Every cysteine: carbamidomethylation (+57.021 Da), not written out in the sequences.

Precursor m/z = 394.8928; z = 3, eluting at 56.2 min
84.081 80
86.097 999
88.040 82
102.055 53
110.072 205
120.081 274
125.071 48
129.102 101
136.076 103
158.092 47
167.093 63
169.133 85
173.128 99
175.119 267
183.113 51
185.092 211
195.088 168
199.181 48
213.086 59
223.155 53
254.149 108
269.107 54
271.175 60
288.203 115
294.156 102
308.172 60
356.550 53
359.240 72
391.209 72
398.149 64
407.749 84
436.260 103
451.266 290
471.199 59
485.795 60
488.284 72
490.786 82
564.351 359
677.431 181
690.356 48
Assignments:
- y1 +R, 175.12
- y2 +L, 288.20
- y3 +Y, 451.27
- y4 +L, 564.35
- y5 +I, 677.43
- y6 2+ +H, 407.75
- y7 2+ +G, 436.26
- y8 2+ +V, 485.80
- y9 3+ +P, 356.55
- b2 +DP, 213.09
- y1-NH3, 158.09
- y2-NH3, 271.18
- a1, 88.04
- a2, 185.09
- int. GH-CO, 167.09
- int. GH, 195.09
- int. PVG, 254.15
- int. VGH, 294.16
- int. GHI, 308.17
- int. PVGH, 391.21
- imm(L/I), 86.10
- imm(H), 110.07
- imm(Y), 136.08
Candidate: DPVGHILYLR (confident)
Chemical formula: C55H87N15O14 | Monoisotopic mass: 1181.6557 Da | Error: +0.7 ppm | Share of listed intensity explained: 74% | Backbone bonds with an ion: 9 of 9 | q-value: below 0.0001 | Protein match: Xylulokinase (MXAN_2879, Q1D8D3) | Residues: 153-162 | Organism: Myxococcus xanthus | Measured neutral mass: 1181.657 Da | Order not fixed by the main ion series: none

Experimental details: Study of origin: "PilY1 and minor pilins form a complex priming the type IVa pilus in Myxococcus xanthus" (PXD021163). Species sampled: Myxococcus xanthus DK 1622. Digestion was done with trypsin. Tandem mass spectra were obtained on Q Exactive.